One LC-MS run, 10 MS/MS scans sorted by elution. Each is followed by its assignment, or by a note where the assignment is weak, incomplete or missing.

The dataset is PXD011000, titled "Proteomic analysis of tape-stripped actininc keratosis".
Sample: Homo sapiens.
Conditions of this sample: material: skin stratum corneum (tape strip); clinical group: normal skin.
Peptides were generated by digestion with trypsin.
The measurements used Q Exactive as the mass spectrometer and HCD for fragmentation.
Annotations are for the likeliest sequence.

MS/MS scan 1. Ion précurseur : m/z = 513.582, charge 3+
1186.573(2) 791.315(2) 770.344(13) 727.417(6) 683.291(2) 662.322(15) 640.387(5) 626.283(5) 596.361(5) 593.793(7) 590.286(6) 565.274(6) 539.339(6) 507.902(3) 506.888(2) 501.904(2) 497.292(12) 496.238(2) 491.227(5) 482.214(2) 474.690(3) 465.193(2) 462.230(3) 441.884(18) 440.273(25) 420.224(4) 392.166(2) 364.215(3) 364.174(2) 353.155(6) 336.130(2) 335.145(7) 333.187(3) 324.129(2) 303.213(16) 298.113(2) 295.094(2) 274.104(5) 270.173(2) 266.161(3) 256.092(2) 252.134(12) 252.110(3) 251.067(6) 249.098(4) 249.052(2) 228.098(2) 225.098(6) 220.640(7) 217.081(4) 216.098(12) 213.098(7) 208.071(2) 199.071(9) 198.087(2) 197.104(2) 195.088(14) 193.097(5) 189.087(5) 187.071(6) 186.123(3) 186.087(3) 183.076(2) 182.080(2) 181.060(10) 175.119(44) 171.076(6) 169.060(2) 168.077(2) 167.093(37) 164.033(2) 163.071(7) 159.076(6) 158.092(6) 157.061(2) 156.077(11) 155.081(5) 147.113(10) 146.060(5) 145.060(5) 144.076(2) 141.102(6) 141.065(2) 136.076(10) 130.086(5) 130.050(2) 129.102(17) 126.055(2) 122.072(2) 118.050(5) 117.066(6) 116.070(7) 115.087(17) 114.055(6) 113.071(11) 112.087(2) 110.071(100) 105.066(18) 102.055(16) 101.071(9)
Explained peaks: 175.119: y1 +R; 303.213: y2 +K; 440.273: y3 +H; 220.640: y3++; 539.339: y4 +V; 270.173: y4++; 640.387: y5 +T; 727.417: y6 +S; 364.215: y6++; 1186.573: y10; 593.793: y10++; 662.322: y11++ +H; 441.884: y11+++; 216.098: b2 +SQ; 353.155: b3 +H; 158.092: y1-NH3; 420.224: y7-NH3++; 198.087: b2-H2O; 199.071: b2-NH3; 335.145: b3-H2O; 336.130: b3-NH3; 168.077: b3-H2O++; 392.166: b4-H2O; 507.902: p-NH3+++; 167.093: HG-CO internal; 171.076: ST-H2O internal; 189.087: ST internal; 195.088: HG internal; 217.081: SE internal; 256.092: E[Carbamidomethyl]S-H2O internal; 266.161: HK internal; 274.104: E[Carbamidomethyl]S internal; 101.071: Imm-Q; 102.055: Imm-E; 110.071: Imm-H; 112.087: Imm-R-NH3
Proposed sequence: SQHGE[Carbamidomethyl]SESTVHKR
Confidence: very low
Alternatives: SQHGESE[Carbamidomethyl]STVHKR - very low
Positional isomers that this scan does not fully resolve.

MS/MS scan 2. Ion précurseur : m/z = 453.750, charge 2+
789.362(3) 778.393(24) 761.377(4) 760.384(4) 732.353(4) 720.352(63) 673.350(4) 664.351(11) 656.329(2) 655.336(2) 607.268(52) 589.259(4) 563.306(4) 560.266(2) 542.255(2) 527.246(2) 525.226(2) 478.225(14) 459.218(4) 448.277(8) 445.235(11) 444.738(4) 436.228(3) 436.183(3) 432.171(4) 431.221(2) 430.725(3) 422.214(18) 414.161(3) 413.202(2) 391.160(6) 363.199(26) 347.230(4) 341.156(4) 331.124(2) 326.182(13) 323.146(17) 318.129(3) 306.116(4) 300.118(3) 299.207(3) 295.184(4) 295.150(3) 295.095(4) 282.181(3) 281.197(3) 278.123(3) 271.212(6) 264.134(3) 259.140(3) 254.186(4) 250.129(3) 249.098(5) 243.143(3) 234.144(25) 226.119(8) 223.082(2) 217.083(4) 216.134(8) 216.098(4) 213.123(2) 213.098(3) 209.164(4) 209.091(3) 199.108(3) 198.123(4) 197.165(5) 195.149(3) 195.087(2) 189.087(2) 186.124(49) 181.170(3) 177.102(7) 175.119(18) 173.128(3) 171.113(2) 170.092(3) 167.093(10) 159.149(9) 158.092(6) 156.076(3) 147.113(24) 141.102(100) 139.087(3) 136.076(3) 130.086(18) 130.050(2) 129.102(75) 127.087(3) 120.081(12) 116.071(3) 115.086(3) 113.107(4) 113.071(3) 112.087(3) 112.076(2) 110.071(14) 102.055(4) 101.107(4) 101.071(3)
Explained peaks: 147.113: y1 +K; 234.144: y2 +S; 347.230: y3 +L; 448.277: y4 +T; 563.306: y5 +D; 664.351: y6 +T; 778.393: y7 +N; 243.143: b2 +KN; 459.218: b4 +TD; 560.266: b5 +T; 673.350: b6 +L; 760.384: b7 +S; 129.102: y1-H2O; 130.086: y1-NH3; 216.134: y2-H2O; 226.119: b2-NH3; 326.182: b3-H2O; 542.255: b5-H2O; 655.336: b6-H2O; 656.329: b6-NH3; 101.107: a1; 431.221: a4; 444.738: p-H2O++; 445.235: p-NH3++; 300.118: TDT-H2O internal; 318.129: TDT internal; 331.124: NTD internal; 432.171: NTDT internal
Proposed sequence: KNTDTLSK
Confidence: high

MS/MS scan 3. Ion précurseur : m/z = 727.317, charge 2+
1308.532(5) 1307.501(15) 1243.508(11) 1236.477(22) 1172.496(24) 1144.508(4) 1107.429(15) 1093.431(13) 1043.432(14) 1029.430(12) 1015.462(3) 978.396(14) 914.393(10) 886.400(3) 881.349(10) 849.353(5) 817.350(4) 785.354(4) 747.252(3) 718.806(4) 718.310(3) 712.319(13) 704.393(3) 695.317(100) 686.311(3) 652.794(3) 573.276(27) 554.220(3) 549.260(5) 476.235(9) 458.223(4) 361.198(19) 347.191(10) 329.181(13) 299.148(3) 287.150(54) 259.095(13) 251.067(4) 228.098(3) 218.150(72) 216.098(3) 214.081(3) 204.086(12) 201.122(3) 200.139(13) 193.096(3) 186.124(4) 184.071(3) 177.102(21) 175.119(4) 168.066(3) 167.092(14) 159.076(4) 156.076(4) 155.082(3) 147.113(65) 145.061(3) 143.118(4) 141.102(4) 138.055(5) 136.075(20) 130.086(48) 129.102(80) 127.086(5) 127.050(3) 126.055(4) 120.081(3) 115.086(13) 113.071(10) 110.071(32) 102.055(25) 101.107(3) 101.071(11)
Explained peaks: 147.113: y1 +K; 218.150: y2 +A; 347.191: y3 +E; 476.235: y4 +E; 881.349: y7 +M[Oxidation]EE; 1093.431: y9 +PD; 361.198: b2 +[Carbamidomethyl]-FR; 573.276: b4 +PD; 849.353: b6 +M[Oxidation]E; 978.396: b7 +E; 1107.429: b8 +E; 554.220: b8++; 1236.477: b9 +E; 1307.501: b10 +A; 129.102: y1-H2O; 130.086: y1-NH3; 200.139: y2-H2O; 201.122: y2-NH3; 329.181: y3-H2O; 458.223: y4-H2O; 817.350: y7-CH4SO; 1029.430: y9-CH4SO; 785.354: b6-CH4SO; 914.393: b7-CH4SO; 1043.432: b8-CH4SO; 177.102: a1; 695.317: p-CH4SO++; 718.310: p-H2O++; 718.806: p-NH3++; 747.252: PDM[Oxidation]EEE internal; 101.107: Imm-K; 102.055: Imm-E; 120.081: Imm-F
Proposed sequence: [Carbamidomethyl]-FRPDM[Oxidation]EEEEAK
Confidence: medium

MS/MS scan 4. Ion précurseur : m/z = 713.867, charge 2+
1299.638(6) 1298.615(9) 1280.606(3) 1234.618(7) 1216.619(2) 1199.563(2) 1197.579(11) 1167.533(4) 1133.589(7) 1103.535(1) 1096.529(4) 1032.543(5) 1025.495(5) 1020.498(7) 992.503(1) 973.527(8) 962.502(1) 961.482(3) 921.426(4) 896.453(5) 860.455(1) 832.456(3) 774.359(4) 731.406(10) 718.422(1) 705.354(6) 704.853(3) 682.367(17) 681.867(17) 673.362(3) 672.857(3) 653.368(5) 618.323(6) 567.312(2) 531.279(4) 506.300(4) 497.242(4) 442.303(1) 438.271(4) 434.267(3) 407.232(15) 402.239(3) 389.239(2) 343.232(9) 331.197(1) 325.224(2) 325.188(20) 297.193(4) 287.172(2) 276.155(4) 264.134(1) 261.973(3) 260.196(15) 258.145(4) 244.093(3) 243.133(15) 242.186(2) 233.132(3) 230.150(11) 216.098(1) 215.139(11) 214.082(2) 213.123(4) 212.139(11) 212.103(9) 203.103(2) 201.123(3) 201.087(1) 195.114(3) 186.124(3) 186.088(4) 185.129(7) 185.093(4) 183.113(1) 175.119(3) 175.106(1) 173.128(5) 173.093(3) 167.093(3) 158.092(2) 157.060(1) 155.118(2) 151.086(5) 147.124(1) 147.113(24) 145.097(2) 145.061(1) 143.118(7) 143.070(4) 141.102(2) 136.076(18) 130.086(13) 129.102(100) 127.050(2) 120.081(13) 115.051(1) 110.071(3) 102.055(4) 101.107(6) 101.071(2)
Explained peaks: nothing assigned
Proposed sequence: no reliable match

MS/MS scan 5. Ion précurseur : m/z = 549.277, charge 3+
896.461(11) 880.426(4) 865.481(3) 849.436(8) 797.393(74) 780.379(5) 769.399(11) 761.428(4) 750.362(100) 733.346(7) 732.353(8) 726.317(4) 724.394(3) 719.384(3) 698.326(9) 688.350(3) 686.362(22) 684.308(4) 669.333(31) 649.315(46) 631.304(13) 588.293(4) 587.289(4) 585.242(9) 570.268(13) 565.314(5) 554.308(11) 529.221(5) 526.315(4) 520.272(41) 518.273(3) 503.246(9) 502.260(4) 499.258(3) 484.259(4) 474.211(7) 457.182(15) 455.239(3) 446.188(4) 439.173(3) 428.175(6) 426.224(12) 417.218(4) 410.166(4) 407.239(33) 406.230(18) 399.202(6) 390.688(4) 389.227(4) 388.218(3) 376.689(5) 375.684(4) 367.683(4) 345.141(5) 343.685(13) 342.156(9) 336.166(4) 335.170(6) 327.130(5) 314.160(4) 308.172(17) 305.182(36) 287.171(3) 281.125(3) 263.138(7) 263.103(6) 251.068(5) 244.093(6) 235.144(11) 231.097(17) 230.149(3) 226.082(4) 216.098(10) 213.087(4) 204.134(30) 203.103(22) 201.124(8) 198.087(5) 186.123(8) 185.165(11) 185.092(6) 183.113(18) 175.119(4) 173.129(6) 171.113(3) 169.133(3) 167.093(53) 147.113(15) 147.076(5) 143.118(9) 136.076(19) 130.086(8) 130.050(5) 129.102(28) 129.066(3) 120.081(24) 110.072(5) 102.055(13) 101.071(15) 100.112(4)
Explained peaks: 147.113: y1 +K; 204.134: y2 +G; 305.182: y3 +T; 406.230: y4 +T; 520.272: y5 +N; 649.315: y6 +E; 750.362: y7 +T; 375.684: y7++; 849.436: y8 +V; 407.239: b3 +[Carbamidomethyl]-VLH; 554.308: b4 +F; 669.333: b5 +D; 335.170: b5++; 797.393: b6 +Q; 399.202: b6++; 896.461: b7 +V; 499.258: b8++ +T; 130.086: y1-NH3; 186.123: y2-H2O; 287.171: y3-H2O; 388.218: y4-H2O; 502.260: y5-H2O; 503.246: y5-NH3; 631.304: y6-H2O; 732.353: y7-H2O; 389.227: b3-H2O; 390.688: b6-NH3++; 129.102: a1; 526.315: a4; 769.399: a6; 173.129: VT-CO internal; 183.113: VT-H2O internal; 185.092: TT-H2O internal; 198.087: NT-H2O internal; 201.124: VT internal; 203.103: TT internal; 213.087: TE-H2O internal; 216.098: NT internal; 231.097: TE internal; 244.093: DQ internal; 263.103: FD internal; 327.130: TEN-H2O internal; 345.141: TEN internal; 446.188: TENT internal; 101.071: Imm-Q; 102.055: Imm-E; 110.072: Imm-H; 120.081: Imm-F
Proposed sequence: [Carbamidomethyl]-VLHFDQVTENTTGK
Confidence: low
Alternatives: VLH[Carbamidomethyl]FDQVTENTTGK - very low
Positional isomers that this scan does not fully resolve.

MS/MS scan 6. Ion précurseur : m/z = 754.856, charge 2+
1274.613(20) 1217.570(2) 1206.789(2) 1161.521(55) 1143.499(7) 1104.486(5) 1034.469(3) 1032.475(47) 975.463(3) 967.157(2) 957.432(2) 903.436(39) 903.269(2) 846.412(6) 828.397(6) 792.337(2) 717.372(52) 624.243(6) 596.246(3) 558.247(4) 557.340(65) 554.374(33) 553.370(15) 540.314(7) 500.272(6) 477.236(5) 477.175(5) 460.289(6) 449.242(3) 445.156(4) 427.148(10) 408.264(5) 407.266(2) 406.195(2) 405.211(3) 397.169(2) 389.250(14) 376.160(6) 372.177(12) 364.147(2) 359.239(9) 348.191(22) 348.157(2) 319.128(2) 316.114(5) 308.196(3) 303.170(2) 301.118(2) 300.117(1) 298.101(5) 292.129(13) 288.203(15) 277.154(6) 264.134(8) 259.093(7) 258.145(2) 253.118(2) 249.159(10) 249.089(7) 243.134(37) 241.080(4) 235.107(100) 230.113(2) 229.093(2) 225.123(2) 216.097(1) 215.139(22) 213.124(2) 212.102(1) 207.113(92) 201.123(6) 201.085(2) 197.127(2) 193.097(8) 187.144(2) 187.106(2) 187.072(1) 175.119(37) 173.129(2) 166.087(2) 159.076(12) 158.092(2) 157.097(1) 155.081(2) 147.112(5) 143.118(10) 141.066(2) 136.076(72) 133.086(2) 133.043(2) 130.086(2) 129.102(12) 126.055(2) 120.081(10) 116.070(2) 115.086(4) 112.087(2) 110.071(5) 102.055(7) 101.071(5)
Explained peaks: 175.119: y1 +R; 288.203: y2 +L; 389.250: y3 +T; 460.289: y4 +A; 557.340: y5 +P; 717.372: y6 +C[Carbamidomethyl]; 903.436: y7 +E[Carbamidomethyl]; 1032.475: y8 +E; 1161.521: y9 +E; 1274.613: y10 +L; 235.107: b2 +AY; 348.191: b3 +L; 477.236: b4 +E; 792.337: b6 +EE[Carbamidomethyl]; 158.092: y1-NH3; 540.314: y5-NH3; 1143.499: y9-H2O; 207.113: a2; 449.242: a4; 187.144: TL-CO internal; 197.127: TL-H2O internal; 215.139: TL internal; 225.123: LE-H2O internal; 241.080: EE-H2O internal; 243.134: LE internal; 249.159: YL-CO internal; 259.093: EE internal; 277.154: YL internal; 298.101: EE[Carbamidomethyl]-H2O internal; 316.114: EE[Carbamidomethyl] internal; 372.177: LEE internal; 406.195: YLE internal; 427.148: EEE[Carbamidomethyl]-H2O internal; 445.156: EEE[Carbamidomethyl] internal; 102.055: Imm-E; 112.087: Imm-R-NH3; 133.043: Imm-C(cam); 136.076: Imm-Y
Proposed sequence: AYLEEE[Carbamidomethyl]C[Carbamidomethyl]PATLR
Confidence: low
Alternatives: AYLEE[Carbamidomethyl]EC[Carbamidomethyl]PATLR - very low
Positional isomers that this scan does not fully resolve.

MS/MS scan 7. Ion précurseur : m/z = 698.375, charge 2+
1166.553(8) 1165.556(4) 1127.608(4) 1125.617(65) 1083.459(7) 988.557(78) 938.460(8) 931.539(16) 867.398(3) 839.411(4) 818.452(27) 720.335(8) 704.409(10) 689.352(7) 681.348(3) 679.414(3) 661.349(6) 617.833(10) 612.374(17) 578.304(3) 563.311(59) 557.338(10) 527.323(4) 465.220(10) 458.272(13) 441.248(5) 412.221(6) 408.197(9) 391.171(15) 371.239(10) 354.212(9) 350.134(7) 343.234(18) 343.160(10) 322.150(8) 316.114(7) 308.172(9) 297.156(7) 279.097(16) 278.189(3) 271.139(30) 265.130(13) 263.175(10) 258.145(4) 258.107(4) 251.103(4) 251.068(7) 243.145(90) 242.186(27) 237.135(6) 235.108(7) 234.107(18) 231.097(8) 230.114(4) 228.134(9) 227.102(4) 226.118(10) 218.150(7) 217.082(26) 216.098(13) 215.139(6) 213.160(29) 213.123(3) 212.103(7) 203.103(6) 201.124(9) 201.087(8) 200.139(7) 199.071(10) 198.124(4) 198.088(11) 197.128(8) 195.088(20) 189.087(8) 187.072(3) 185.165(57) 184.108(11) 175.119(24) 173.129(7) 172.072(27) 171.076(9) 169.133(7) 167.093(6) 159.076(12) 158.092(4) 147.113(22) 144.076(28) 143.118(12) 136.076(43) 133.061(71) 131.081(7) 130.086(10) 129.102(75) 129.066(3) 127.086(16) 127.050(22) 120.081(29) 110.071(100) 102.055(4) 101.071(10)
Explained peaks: 175.119: y1 +R; 371.239: y3 +PV; 458.272: y4 +S; 557.338: y5 +V; 704.409: y6 +F; 818.452: y7 +N; 931.539: y8 +I; 988.557: y9 +G; 1125.617: y10 +H; 563.311: y10++; 172.072: b1 +[Carbamidomethyl]-N; 271.139: b2 +V; 408.197: b3 +H; 465.220: b4 +G; 578.304: b5 +I; 839.411: b7 +NF; 158.092: y1-NH3; 354.212: y3-NH3; 441.248: y4-NH3; 391.171: b3-NH3; 144.076: a1; 243.145: a2; 167.093: HG-CO internal; 169.133: PV-CO internal; 195.088: HG internal; 197.128: PV internal; 200.139: IN-CO internal; 228.134: IN internal; 237.135: VH internal; 308.172: HGI internal; 110.071: Imm-H; 120.081: Imm-F
Proposed sequence: [Carbamidomethyl]-NVHGINFVSPVR
Confidence: fairly high

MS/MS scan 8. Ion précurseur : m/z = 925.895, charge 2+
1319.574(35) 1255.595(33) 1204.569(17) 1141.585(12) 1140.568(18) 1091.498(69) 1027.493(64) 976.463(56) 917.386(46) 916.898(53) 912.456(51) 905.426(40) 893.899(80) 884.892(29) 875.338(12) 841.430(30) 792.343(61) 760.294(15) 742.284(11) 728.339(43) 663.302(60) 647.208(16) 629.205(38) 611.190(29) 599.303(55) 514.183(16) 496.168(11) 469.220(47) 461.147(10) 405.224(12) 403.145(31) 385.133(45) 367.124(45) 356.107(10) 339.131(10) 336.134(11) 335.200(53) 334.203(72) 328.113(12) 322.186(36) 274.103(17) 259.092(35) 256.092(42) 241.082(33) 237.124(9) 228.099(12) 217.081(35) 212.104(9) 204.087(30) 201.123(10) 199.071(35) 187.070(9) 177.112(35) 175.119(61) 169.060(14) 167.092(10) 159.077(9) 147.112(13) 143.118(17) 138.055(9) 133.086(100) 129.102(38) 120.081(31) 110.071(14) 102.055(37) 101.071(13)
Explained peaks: 175.119: y1 +R; 322.186: y2 +F; 469.220: y3 +M[Oxidation]; 663.302: y4 +H[Carbamidomethyl]; 792.343: y5 +E; 905.426: y6 +L; 976.463: y7 +A; 1091.498: y8 +D; 1204.569: y9 +L; 187.070: b2 +EG; 274.103: b3 +S; 403.145: b4 +E; 647.208: b6 +ED; 760.294: b7 +L; 405.224: y3-CH4SO; 599.303: y4-CH4SO; 841.430: y6-CH4SO; 1027.493: y8-CH4SO; 1140.568: y9-CH4SO; 1255.595: y10-CH4SO; 169.060: b2-H2O; 256.092: b3-H2O; 385.133: b4-H2O; 514.183: b5-H2O; 629.205: b6-H2O; 742.284: b7-H2O; 102.055: a1; 159.077: a2; 893.899: p-CH4SO++; 916.898: p-H2O++; 917.386: p-NH3++; 199.071: SE-H2O internal; 217.081: SE internal; 241.082: EE-H2O internal; 259.092: EE internal; 461.147: SEED internal; 110.071: Imm-H; 120.081: Imm-F
Proposed sequence: EGSEEDLDALEH[Carbamidomethyl]M[Oxidation]FR
Confidence: medium

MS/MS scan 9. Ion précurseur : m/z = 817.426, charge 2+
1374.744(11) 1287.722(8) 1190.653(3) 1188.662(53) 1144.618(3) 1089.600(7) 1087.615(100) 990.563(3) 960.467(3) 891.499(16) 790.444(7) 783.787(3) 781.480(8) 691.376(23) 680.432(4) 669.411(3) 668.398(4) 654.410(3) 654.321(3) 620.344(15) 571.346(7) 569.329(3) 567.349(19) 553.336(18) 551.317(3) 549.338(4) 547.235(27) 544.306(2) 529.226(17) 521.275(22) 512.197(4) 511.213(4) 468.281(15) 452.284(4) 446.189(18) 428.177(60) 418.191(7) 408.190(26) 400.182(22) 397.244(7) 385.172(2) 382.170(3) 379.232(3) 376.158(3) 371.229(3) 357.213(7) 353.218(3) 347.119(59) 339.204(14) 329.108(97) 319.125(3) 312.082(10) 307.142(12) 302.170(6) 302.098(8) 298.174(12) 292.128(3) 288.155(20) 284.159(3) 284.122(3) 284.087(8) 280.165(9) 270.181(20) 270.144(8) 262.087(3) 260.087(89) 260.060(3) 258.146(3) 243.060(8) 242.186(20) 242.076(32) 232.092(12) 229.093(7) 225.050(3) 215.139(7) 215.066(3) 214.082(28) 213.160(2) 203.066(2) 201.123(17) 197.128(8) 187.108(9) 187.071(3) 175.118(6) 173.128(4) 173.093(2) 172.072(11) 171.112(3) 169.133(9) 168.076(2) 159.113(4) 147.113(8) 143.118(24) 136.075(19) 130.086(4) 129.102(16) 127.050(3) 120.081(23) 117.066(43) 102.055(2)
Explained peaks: 147.113: y1 +K; 307.142: y2 +C[Carbamidomethyl]; 408.190: y3 +T; 521.275: y4 +I; 620.344: y5 +V; 691.376: y6 +A; 790.444: y7 +V; 891.499: y8 +T; 990.563: y9 +V; 1087.615: y10 +P; 544.306: y10++; 1188.662: y11 +T; 1287.722: y12 +V; 260.087: b2 +[Carbamidomethyl]-SD; 347.119: b3 +S; 446.189: b4 +V; 547.235: b5 +T; 129.102: y1-H2O; 130.086: y1-NH3; 242.076: b2-H2O; 329.108: b3-H2O; 428.177: b4-H2O; 529.226: b5-H2O; 117.066: a1; 232.092: a2; 319.125: a3; 418.191: a4; 143.118: VA-CO internal; 159.113: SV-CO internal; 169.133: PV-CO internal; 171.112: VA internal; 173.128: VT-CO internal; 187.108: SV internal; 197.128: PV internal; 201.123: VT internal; 203.066: DS internal; 213.160: VI internal; 215.139: IT internal; 262.087: TC[Carbamidomethyl] internal; 270.144: SVT-H2O internal; 270.181: VAV internal; 280.165: VTP-H2O internal; 288.155: SVT internal; 298.174: VTP internal; 371.229: VTVA internal; 397.244: VTPV internal; 468.281: PVTVA internal; 567.349: PVTVAV internal
Proposed sequence: [Carbamidomethyl]-SDSVTPVTVAVITC[Carbamidomethyl]K
Confidence: medium

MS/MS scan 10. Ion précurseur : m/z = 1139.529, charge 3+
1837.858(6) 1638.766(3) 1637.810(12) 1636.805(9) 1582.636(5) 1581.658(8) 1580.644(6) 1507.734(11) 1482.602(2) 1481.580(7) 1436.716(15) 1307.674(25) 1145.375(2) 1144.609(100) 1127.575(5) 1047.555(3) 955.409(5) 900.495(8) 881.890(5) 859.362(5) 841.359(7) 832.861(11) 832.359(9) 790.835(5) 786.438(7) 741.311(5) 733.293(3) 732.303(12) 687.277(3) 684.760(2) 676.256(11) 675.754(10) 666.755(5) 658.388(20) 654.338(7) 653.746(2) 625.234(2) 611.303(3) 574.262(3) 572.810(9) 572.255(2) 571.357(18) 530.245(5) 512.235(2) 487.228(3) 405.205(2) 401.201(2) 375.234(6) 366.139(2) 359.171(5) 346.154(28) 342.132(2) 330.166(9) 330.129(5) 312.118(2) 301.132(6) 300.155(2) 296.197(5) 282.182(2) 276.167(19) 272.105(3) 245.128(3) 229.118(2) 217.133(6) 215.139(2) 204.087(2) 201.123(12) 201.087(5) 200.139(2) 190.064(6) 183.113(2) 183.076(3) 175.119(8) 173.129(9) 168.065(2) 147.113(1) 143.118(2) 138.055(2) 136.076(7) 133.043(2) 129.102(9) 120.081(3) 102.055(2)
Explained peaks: 175.119: y1 +R; 276.167: y2 +T; 375.234: y3 +V; 571.357: y5 +PV; 658.388: y6 +S; 786.438: y7 +Q; 900.495: y8 +N; 1047.555: y9 +F; 1144.609: y10 +P; 572.810: y10++; 1307.674: y11 +Y; 654.338: y11++; 1436.716: y12 +E; 1507.734: y13 +A; 1636.805: y14 +E; 346.154: b2 +[Carbamidomethyl]-C[Carbamidomethyl]K; 572.255: b4 +PE; 687.277: b5 +D; 859.362: b7 +TA; 684.760: b11++; 741.311: b12++ +L; 790.835: b13++ +V; 841.359: b14++ +T; 955.409: b16++ +VE; 1127.575: y10-NH3; 625.234: b10-H2O++; 675.754: b11-H2O++; 676.256: b11-NH3++; 732.303: b12-H2O++; 832.359: b14-H2O++; 832.861: b14-NH3++; 881.890: b15-H2O++; 190.064: a1; 173.129: VT-CO internal; 183.076: EA-H2O internal; 183.113: VT-H2O internal; 201.087: EA internal; 201.123: VT internal; 215.139: TL internal; 217.133: PF-CO internal; 229.118: VE internal; 245.128: PF internal; 296.197: PVV internal; 300.155: VEA internal; 312.118: EAE-H2O internal; 330.129: EAE internal; 330.166: TVE internal; 342.132: PED internal; 359.171: PFN internal; 401.201: TVEA internal; 487.228: PFNQ internal; 574.262: PFNQS internal; 102.055: Imm-E; 120.081: Imm-F; 133.043: Imm-C(cam); 136.076: Imm-Y; 1637.810: y14 iso1
Proposed sequence: [Carbamidomethyl]-C[Carbamidomethyl]KPEDTAC[Carbamidomethyl]M[Oxidation]TTLVTVEAEYPFNQSPVVTR
Confidence: medium